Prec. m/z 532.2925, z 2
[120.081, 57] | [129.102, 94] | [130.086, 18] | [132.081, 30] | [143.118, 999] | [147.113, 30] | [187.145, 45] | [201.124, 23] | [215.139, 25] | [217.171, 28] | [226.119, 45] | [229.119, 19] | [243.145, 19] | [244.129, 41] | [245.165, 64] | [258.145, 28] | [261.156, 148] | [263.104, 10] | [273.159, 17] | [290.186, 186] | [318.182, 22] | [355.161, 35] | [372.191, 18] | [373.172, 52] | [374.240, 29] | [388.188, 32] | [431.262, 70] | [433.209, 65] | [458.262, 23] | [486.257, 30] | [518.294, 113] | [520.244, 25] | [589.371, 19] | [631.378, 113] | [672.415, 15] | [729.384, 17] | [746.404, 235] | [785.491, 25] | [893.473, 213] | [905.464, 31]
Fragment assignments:
147.113: y1
261.156: y2
374.240: y3
431.262: y4
518.294: y5
631.378: y6
746.404: y7
893.473: y8
318.182: b2
433.209: b3
129.102: y1-H2O
130.086: y1-NH3
243.145: y2-H2O
244.129: y2-NH3
729.384: y7-NH3
143.118: a1
290.186: a2
201.124: int. LS
229.119: int. DL
258.145: int. LSG
263.104: int. FD
372.191: int. SGLN
373.172: int. DLSG
120.081: Imm-F
Suggested sequence: (cam)-IFDLSGLNK (confidence 85%)
Mods: carbamidomethylation on the N-terminus; Elemental formula: C48H78N12O15; Error: -0.5 ppm; Explained intensity: 84%; Bond coverage: 8 of 8; Taxon: Clostridioides difficile; Precursor neutral mass: 1062.570 Da; Residues whose order the peaks leave open: none

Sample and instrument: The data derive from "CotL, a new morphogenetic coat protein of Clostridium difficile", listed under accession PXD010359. Biological source: Clostridioides difficile 630. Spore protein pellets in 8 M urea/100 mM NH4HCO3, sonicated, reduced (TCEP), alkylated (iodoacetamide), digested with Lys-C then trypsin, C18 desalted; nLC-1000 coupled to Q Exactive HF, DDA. Experimental condition: strain: 630; material: spores; extract: total spore proteins, urea 8 M. Protease: trypsin. Fragment spectra were generated by HCD and measured on Q Exactive HF.